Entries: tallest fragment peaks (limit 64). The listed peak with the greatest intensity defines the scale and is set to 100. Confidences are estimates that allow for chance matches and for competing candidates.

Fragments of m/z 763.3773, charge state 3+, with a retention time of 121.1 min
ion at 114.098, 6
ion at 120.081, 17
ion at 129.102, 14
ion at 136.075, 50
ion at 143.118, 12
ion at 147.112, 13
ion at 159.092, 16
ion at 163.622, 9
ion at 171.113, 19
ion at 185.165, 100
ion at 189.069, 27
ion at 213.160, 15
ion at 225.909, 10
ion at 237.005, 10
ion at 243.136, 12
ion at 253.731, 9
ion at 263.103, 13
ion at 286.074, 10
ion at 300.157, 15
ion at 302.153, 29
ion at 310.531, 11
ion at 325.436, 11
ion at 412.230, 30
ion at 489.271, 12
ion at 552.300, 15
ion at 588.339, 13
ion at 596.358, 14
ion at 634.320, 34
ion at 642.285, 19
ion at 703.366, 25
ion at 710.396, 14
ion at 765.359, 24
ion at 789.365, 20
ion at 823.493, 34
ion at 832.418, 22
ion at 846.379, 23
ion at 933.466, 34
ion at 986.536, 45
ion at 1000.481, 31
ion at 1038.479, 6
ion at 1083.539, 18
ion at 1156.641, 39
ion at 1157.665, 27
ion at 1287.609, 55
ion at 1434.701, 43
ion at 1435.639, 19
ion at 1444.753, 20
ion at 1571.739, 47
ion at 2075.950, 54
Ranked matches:
#1 VIDFIEHFGFSESDLEYLK, probability 0.90
Molecular formula: C108H154N22O33
Error: +2.3 ppm
Explained intensity: 41%
Precursor neutral mass: 2287.110 Da
Assigned peaks:
* 120.081 = Imm-F
* 129.102 = y1-H2O
* 136.075 = Imm-Y
* 147.112 = y1
* 185.165 = a2
* 213.160 = b2
* 489.271 = internal IDFI
* 552.300 = y4
* 588.339 = b5
* 1038.479 = y17^2+
* 1083.539 = y9
* 1287.609 = y11
* 1434.701 = y12
* 1571.739 = y13
* 2075.950 = y17
Likely also present: MGILGIEMESAGLYLNAIHAGK/3 at m/z 763.40, with b2 189.069, b3 302.153, y4 412.230, y7 710.396, y9 986.536, y11 1156.641

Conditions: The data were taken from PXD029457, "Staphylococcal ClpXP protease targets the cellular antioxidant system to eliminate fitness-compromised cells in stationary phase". Sample origin: Staphylococcus aureus. Digestion: trypsin. The data come from Orbitrap Fusion Lumos.